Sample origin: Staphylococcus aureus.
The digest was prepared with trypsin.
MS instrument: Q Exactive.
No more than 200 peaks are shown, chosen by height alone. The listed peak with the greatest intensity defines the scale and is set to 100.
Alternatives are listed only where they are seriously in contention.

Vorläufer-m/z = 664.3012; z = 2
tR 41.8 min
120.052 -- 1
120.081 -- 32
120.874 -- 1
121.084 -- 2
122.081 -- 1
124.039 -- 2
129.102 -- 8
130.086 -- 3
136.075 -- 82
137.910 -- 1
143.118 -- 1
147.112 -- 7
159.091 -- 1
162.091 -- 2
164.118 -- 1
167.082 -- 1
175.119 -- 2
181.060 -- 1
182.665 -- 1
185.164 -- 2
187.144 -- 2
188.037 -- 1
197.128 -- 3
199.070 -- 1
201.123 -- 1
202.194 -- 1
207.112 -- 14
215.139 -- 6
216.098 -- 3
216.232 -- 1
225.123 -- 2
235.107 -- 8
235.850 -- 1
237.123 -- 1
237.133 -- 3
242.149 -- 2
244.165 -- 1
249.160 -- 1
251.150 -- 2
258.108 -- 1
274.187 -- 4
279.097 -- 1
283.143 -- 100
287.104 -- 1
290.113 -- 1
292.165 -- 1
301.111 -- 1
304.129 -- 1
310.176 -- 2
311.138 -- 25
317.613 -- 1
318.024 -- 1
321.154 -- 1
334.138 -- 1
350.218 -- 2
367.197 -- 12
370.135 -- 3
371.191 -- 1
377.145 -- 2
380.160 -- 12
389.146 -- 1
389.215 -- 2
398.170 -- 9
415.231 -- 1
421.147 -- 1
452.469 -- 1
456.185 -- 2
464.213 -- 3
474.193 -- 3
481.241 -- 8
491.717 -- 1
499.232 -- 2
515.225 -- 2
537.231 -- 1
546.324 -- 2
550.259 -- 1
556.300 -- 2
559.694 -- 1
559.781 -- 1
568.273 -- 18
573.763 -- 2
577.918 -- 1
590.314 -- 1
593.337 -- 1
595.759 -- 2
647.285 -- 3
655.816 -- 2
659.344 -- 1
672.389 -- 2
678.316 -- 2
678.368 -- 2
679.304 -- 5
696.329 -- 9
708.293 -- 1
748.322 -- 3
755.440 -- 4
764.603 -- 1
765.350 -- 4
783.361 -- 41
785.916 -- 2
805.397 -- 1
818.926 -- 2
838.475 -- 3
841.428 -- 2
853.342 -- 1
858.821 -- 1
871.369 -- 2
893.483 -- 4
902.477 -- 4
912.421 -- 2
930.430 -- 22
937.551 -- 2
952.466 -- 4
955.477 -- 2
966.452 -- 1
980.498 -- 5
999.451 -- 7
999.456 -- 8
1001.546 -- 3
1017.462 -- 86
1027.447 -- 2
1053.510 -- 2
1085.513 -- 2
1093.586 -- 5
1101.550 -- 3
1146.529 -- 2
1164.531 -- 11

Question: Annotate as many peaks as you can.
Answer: 147.112 [y1], 310.176 [y2], 367.197 [y3], 481.241 [y4], 568.273 [y5], 696.329 [y6], 783.361 [y7], 930.430 [y8], 1017.462 [y9], 1164.531 [y10], 311.138 [b2], 398.170 [b3], 129.102 [y1-H2O], 130.086 [y1-NH3], 292.165 [y2-H2O], 464.213 [y4-NH3], 550.259 [y5-H2O], 678.316 [y6-H2O], 679.304 [y6-NH3], 765.350 [y7-H2O], 912.421 [y8-H2O], 999.451 [y9-H2O], 1146.529 [y10-H2O], 573.763 [y10-H2O^2+], 380.160 [b3-H2O], 283.143 [a2], 207.112 [int FS-CO], 216.098 [int SQ], 235.107 [int FS], 120.081 [Imm-F], 136.075 [Imm-Y], 121.084 [Imm-F iso1]

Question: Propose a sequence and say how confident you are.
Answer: YFSFSQSNGYK
Conf.: confident